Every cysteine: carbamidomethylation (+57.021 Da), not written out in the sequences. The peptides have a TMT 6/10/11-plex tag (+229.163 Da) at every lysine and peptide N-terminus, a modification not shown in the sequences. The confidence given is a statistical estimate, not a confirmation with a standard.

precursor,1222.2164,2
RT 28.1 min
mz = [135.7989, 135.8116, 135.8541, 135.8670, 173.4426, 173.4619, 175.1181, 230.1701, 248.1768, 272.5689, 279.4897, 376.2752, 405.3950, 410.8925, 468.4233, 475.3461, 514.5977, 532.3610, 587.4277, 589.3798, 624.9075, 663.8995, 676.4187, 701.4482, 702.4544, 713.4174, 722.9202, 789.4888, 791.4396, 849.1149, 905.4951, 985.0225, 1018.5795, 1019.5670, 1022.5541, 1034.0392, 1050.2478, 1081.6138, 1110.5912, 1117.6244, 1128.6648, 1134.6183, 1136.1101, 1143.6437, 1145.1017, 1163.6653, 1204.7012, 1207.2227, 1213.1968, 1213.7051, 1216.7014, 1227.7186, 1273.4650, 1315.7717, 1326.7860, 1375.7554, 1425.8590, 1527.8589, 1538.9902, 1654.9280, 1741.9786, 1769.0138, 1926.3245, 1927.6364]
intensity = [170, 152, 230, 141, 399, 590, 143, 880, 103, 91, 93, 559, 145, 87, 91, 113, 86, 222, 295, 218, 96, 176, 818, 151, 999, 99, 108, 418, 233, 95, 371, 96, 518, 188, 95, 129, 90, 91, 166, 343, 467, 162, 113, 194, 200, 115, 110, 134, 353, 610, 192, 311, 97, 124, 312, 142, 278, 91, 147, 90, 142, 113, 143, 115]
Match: KDSPLEVVVLNDSGGVK 0.99
Theoretical neutral mass: 2442.4302 Da
Explained intensity: 62%
Bond coverage: 15 of 16
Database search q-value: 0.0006
Annotation: 702.4544 (b2); 230.1701 (cleaved tag); 676.4187 (y5); 1213.7051 (precursor-NH3^2); 376.2752 (y1); 1018.5795 (y8); 1128.6648 (b6); 789.4888 (b3); 905.4951 (y7); 1213.1968 (precursor-H2O^2); 1117.6244 (y9); 1326.7860 (b8); 1227.7186 (b7); 587.4277 (b1); 1425.8590 (b9); 791.4396 (y6); 532.3610 (y3); 589.3798 (y4); 1216.7014 (y10); 663.8995 (b8^2); 1741.9786 (y15); 1315.7717 (y11); 475.3461 (y2); 722.9202 (y12^2); 1654.9280 (y14)

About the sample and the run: Sample species: Arabidopsis thaliana. Recorded for this sample: material: seedling. The peptides result from digestion with trypsin. Instrument: Q Exactive, HCD.